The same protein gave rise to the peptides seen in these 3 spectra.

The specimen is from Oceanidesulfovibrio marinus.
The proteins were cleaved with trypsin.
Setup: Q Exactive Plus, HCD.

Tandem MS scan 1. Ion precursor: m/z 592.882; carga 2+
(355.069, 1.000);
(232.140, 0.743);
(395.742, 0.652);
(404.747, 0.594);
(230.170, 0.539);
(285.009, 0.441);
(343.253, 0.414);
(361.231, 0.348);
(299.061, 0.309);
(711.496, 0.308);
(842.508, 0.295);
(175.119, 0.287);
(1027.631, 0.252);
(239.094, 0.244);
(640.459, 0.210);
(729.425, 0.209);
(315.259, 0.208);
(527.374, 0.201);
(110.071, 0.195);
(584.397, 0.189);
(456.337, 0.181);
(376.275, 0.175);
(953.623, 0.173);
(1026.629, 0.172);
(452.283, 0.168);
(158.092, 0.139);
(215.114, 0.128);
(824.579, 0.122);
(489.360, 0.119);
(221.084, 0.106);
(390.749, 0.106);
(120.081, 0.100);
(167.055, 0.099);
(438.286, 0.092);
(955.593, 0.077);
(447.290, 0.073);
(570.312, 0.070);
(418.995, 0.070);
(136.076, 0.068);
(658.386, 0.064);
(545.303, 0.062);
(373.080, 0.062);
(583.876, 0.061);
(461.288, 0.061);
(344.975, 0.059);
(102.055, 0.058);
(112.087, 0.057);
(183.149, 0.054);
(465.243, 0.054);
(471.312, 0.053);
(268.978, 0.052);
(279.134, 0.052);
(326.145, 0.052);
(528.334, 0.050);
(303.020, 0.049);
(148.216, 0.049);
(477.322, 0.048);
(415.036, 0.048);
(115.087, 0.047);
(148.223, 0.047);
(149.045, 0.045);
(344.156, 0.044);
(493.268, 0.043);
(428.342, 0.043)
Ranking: {"[+229.1629]-LIALALEGR": "almost certain"}
Peak assignments:
175.119,y1
232.140,y2
545.303,y5
658.386,y6
729.425,y7
842.508,y8
343.253,b1
456.337,b2
527.374,b3
640.459,b4
711.496,b5
824.579,b6
953.623,b7
158.092,y1-NH3
215.114,y2-NH3
344.156,y3-NH3
315.259,a1
428.342,a2
583.876,precursor-H2O^2
102.055,E immonium
112.087,R-NH3 immonium
230.170,cleaved tag

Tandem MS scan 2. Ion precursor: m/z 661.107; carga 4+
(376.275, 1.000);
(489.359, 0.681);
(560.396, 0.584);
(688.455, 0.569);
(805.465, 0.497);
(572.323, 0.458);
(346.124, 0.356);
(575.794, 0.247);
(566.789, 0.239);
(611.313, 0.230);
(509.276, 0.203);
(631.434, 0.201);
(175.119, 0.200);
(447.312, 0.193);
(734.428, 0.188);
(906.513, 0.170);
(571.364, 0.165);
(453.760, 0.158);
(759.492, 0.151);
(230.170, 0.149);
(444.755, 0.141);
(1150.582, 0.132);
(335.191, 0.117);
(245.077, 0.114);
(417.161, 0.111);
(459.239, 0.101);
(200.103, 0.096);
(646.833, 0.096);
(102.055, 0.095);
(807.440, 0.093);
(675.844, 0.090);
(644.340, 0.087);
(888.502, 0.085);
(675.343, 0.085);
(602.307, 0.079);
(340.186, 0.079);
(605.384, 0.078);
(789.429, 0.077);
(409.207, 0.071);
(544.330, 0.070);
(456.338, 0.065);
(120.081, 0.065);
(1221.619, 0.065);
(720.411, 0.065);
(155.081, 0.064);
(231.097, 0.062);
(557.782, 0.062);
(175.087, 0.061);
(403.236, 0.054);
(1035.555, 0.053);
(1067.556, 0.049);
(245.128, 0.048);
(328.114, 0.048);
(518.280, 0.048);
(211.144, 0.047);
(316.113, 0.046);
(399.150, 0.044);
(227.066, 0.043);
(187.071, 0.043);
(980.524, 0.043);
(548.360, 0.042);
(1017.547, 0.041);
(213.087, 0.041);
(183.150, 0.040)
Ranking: {"[+229.1629]-DNLPPVDSPLEVTDISDGTAK[+229.1629]": "almost certain"}
Peak assignments:
376.275,y1
447.312,y2
548.360,y3
605.384,y4
720.411,y5
807.440,y6
1035.555,y8
518.280,y8^2
459.239,b2
572.323,b3
980.524,b7
1067.556,b8
789.429,y6-H2O
1017.547,y8-H2O
509.276,y8-H2O^2
544.330,a3
340.186,internal-PLE
409.207,internal-PPVD
102.055,E immonium
230.170,cleaved tag

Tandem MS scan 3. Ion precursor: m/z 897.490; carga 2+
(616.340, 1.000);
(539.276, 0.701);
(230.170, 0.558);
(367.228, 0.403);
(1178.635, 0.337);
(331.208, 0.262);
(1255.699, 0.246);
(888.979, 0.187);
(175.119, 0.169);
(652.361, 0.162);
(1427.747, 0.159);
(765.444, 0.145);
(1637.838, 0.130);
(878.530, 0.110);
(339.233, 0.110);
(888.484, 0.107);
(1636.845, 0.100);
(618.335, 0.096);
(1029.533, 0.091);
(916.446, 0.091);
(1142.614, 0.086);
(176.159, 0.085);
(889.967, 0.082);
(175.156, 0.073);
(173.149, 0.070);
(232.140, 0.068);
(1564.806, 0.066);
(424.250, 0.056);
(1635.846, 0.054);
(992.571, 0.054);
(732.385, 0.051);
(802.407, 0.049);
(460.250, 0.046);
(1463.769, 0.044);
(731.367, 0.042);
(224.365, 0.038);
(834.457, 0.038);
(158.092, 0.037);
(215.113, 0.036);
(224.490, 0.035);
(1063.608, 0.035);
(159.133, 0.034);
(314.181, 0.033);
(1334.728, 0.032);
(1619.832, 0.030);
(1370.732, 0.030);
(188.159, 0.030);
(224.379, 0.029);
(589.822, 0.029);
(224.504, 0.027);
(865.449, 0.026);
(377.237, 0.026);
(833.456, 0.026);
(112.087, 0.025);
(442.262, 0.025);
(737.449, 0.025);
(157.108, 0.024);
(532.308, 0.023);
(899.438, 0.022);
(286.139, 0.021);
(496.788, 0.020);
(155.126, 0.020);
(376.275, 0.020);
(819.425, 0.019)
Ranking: {"[+229.1629]-HGDILLNADGVEVGR": "almost certain"}
Peak assignments:
175.119,y1
232.140,y2
331.208,y3
460.250,y4
616.340,y6
731.367,y7
802.407,y8
916.446,y9
1029.533,y10
1142.614,y11
1255.699,y12
1370.732,y13
1427.747,y14
367.228,b1
424.250,b2
539.276,b3
652.361,b4
765.444,b5
878.530,b6
992.571,b7
496.788,b7^2
1063.608,b8
532.308,b8^2
1178.635,b9
589.822,b9^2
618.335,b10^2
1334.728,b11
1463.769,b12
732.385,b12^2
157.108,y1-H2O
158.092,y1-NH3
215.113,y2-NH3
314.181,y3-NH3
339.233,a1
737.449,a5
888.484,precursor-H2O^2
888.979,precursor-NH3^2
286.139,internal-GDI
112.087,R-NH3 immonium
230.170,cleaved tag

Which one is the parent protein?
aminomethyltransferase (gcvT, A0A6P1ZJM9).

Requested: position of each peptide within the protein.
DNLPPVDSPLEVTDISDGTAK (128-148), LIALALEGR (279-287), HGDILLNADGVEVGR (292-306).

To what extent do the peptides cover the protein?
45 of 364 residues; coverage 12%.